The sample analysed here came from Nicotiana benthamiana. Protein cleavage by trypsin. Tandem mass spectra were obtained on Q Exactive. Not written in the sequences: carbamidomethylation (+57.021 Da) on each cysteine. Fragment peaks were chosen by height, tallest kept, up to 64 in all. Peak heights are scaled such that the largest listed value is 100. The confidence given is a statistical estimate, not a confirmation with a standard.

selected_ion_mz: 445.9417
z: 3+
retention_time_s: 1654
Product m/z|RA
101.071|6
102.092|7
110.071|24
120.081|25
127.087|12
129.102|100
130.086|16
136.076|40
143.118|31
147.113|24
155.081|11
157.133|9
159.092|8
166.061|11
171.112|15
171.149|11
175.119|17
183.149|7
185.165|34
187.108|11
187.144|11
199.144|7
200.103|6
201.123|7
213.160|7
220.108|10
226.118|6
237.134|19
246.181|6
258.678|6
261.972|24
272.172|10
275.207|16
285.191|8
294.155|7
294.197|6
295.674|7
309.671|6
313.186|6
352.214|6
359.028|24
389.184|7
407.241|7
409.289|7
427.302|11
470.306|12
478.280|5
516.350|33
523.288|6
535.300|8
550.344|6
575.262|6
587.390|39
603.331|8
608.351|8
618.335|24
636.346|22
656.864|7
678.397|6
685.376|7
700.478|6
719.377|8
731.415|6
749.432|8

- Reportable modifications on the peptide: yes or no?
  No, none.

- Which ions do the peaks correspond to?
  - y1, 147.11
- y2, 275.21
- y5, 516.35
- y5^2, 258.68
- y6, 587.39
- y6^2, 294.20
- y7, 700.48
- y12^2, 550.34
- b2, 237.13
- b3, 294.16
- b4, 407.24
- b5, 478.28
- b6, 535.30
- b7, 636.35
- b8, 749.43
- y1-H2O, 129.10
- y1-NH3, 130.09
- y4-H2O, 427.30
- b7-H2O, 618.34
- b7-H2O^2, 309.67
- b8-H2O, 731.42
- a7, 608.35
- int AAG, 200.10
- int LAAG, 313.19
- imm(H), 110.07

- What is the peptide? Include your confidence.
  VHGLAGTLAAGLKK (99%)

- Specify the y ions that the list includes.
  y1, y2, y5, y6, y7 and y12.

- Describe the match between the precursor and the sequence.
  Computed m/z 445.9417, giving -0.1 ppm error.

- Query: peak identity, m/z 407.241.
  The signal at m/z 407.241 corresponds to b4, namely the first 4 residues (VHGL), charge 1+.

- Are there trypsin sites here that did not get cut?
  No cut occurred after K13, so the count is 1.